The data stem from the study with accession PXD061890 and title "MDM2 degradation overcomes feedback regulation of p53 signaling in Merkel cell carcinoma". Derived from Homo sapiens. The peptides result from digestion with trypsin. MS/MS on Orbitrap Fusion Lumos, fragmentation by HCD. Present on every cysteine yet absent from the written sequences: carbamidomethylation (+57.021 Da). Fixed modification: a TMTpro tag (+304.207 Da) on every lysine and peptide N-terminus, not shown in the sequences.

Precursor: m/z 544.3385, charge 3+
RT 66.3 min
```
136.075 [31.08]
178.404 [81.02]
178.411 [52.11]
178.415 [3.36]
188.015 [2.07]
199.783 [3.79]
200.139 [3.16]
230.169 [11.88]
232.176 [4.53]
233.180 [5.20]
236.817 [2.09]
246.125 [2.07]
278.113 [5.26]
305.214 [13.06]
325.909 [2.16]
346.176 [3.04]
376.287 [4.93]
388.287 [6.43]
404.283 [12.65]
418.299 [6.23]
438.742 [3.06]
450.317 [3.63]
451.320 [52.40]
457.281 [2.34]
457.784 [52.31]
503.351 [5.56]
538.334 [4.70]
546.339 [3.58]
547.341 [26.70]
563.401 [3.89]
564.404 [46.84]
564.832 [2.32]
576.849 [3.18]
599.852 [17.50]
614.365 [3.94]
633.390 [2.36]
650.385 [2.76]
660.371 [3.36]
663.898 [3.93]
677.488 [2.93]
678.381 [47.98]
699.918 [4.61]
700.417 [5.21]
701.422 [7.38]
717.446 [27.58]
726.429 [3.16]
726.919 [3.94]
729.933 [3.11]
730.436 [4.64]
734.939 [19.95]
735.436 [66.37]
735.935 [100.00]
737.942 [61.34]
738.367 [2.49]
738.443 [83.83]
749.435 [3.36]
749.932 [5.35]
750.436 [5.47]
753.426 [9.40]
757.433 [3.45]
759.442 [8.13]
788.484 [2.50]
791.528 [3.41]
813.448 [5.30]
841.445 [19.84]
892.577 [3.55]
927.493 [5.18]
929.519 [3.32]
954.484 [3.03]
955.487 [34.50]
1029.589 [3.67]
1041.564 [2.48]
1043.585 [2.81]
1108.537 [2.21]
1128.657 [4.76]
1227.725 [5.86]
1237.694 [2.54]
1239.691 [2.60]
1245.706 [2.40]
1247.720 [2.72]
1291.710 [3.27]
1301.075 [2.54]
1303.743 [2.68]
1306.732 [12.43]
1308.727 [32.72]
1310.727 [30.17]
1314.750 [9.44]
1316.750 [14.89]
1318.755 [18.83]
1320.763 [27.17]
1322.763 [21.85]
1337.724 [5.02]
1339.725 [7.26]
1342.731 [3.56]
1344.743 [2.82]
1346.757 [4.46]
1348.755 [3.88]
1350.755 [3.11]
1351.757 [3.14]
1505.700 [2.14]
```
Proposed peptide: no reliable match